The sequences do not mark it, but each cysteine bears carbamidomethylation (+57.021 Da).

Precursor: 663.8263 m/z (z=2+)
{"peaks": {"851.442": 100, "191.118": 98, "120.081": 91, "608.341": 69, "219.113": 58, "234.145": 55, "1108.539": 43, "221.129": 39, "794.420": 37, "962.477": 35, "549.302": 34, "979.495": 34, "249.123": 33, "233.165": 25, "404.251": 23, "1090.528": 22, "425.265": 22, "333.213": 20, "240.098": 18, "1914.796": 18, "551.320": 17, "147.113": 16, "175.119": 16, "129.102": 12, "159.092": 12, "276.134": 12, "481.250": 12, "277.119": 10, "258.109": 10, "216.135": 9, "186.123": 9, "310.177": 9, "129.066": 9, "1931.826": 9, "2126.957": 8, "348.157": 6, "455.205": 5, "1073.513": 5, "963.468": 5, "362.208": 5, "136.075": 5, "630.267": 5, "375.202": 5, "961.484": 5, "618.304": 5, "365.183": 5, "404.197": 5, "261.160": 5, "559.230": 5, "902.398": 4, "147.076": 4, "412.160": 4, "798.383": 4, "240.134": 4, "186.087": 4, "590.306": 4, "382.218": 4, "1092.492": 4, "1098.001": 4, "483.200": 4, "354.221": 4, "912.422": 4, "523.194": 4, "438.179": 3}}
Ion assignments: {"147.113": "y1+ +K", "234.145": "y2+ +S", "333.213": "y3+ +V", "404.251": "y4+ +A", "551.320": "y5+ +F", "608.341": "y6+ +G", "794.420": "y7+ +W", "851.442": "y8+ +G", "979.495": "y9+ +Q", "1108.539": "y10+ +E", "219.113": "b2+ +AF", "348.157": "b3+ +E", "129.102": "y1-H2O+", "216.135": "y2-H2O+", "961.484": "y9-H2O+", "962.477": "y9-NH3+", "481.250": "y9-H2O++", "1090.528": "y10-H2O+", "191.118": "a2+", "186.087": "int. QG", "240.098": "int. EQ-H2O", "249.123": "int. FE-CO", "258.109": "int. EQ", "276.134": "int. GFA", "277.119": "int. FE", "375.202": "int. GFAV", "120.081": "Imm-F", "159.092": "Imm-W"}
Best hit: AFEQGWGFAVSK, 0.99
Elemental formula: C63H87N15O17 | Error: -1.8 ppm | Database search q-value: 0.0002 | Source protein: Dihydropyrimidine dehydrogenase [NADP(+)] (LOC113494686, A0A7E5VKS0) | Protein positions: 559-570 | Stretches of unproven order: A1-F2

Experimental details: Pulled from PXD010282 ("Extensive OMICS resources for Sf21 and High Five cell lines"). The study covers Spodoptera frugiperda and Trichoplusia ni. Recorded for this sample: strain: High Five; material: cells; extract: tryptic peptides, high pH reversed-phase prefractionated; method: MaxQuant Andromeda peak list, HCD FTMS. Proteins were proteolysed with trypsin. Multiply charged fragments may be listed at their singly charged m/z, since the data were charge-deconvoluted.